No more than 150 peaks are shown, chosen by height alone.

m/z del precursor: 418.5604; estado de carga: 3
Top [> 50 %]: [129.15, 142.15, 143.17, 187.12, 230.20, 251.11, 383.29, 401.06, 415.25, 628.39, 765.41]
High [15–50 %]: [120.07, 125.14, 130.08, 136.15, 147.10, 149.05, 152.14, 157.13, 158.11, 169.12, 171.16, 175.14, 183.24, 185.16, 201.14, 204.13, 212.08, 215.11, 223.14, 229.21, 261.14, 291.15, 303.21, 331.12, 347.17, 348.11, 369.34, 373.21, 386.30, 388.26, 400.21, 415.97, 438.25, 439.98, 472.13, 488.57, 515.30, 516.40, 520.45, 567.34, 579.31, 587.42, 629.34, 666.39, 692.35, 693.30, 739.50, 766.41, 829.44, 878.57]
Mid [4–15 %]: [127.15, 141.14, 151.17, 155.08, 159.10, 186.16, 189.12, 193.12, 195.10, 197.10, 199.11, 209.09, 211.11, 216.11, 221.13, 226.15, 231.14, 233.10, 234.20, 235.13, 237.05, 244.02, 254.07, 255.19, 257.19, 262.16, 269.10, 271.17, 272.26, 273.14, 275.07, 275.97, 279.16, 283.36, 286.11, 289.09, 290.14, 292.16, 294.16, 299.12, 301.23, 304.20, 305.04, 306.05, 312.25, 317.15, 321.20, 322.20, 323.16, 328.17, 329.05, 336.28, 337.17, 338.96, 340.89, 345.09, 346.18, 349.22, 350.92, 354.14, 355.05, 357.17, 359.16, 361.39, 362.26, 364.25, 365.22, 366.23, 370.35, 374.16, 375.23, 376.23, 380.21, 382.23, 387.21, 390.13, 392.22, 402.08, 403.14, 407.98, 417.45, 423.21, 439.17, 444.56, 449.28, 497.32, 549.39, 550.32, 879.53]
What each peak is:
y6^2: 415.25
a2: 187.12
y1: 175.14
y5: 692.35
y2^2: 152.14
y4: 579.31
b2: 215.11
y6: 829.44
y2: 303.21
y5 iso1: 693.30
y8^2: 520.45
b3: 312.25
Hits:
#1 LTPLHLEM(+15.99)QR - 99%
Modifications: oxidation on M8; Chemical formula: C54H92N16O16S; Theoretical neutral mass: 1252.6598 Da; Precursor mass error: -0.3 ppm; Matched intensity: 13%; Backbone bonds with an ion: 7 of 9; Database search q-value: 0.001; Protein's organism: Mus musculus; Observed mass: 1252.659 Da; Order not shown by the fragments: L1-T2, E7-M8

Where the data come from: The biological source of the sample is Mus musculus. Enzyme: trypsin. The fragment scans are low resolution (about ±0.5 m/z).